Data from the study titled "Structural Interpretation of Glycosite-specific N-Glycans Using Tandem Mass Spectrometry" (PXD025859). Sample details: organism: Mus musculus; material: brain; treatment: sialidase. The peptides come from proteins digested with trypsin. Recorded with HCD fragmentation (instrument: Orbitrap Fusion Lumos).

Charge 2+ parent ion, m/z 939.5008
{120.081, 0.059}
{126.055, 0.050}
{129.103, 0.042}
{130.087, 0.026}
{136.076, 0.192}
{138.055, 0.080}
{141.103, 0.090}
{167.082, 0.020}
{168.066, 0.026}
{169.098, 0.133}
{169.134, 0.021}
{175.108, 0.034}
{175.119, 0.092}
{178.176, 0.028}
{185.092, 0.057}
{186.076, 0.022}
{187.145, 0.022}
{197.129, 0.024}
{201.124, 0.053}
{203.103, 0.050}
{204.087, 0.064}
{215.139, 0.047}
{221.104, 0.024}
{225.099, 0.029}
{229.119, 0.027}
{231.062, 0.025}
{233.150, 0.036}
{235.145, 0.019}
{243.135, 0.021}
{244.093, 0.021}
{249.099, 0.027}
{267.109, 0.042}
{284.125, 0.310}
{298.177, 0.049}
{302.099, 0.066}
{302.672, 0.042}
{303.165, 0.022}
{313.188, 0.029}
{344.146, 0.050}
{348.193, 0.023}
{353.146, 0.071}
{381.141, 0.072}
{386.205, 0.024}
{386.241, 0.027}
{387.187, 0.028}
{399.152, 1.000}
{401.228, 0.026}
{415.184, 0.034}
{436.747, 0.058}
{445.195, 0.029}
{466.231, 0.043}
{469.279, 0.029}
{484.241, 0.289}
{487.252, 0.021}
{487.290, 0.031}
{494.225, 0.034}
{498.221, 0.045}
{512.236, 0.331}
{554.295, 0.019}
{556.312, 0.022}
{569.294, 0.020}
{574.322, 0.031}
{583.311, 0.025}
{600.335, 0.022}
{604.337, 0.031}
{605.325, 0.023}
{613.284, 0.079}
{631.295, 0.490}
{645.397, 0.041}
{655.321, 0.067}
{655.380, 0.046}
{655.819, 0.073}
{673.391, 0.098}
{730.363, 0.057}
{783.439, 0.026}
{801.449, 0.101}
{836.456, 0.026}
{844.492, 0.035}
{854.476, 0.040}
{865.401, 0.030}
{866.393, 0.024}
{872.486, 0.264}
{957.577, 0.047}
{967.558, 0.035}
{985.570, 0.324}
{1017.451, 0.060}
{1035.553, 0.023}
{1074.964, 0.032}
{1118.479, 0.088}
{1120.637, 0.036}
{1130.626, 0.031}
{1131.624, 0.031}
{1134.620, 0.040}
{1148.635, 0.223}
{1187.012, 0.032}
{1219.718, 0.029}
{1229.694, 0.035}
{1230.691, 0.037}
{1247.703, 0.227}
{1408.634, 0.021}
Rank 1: KGSITSVQAIYVPADDLT, almost certain, 99%
Mods: none | Share of listed intensity explained: 66% | Backbone bonds with an ion: 10 of 17 | Cleavage: one end was not made by the enzyme | Stretches of unproven order: K1-I4, P13-D16, L17-T18
Ions assigned:
233.150,y2
631.295,y6
730.363,y7
386.241,b4
487.290,b5
574.322,b6
673.391,b7
801.449,b8
872.486,b9
436.747,b9^2
985.570,b10
1148.635,b11
1247.703,b12
215.139,y2-18
445.195,y4-18
613.284,y6-18
169.098,b2-17
469.279,b5-18
556.312,b6-18
655.380,b7-18
783.439,b8-18
854.476,b9-18
967.558,b10-18
1130.626,b11-18
1229.694,b12-18
645.397,a7
844.492,a9
957.577,a10
1120.637,a11
284.125,PAD internal
302.099,ADD internal
313.188,QAI internal
344.146,DDL internal
348.193,AIY internal
386.205,SVQA internal
399.152,PADD internal
415.184,ADDL internal
512.236,PADDL internal
136.076,imm. Y
1131.624,b11-18+i
1230.691,b12-18+i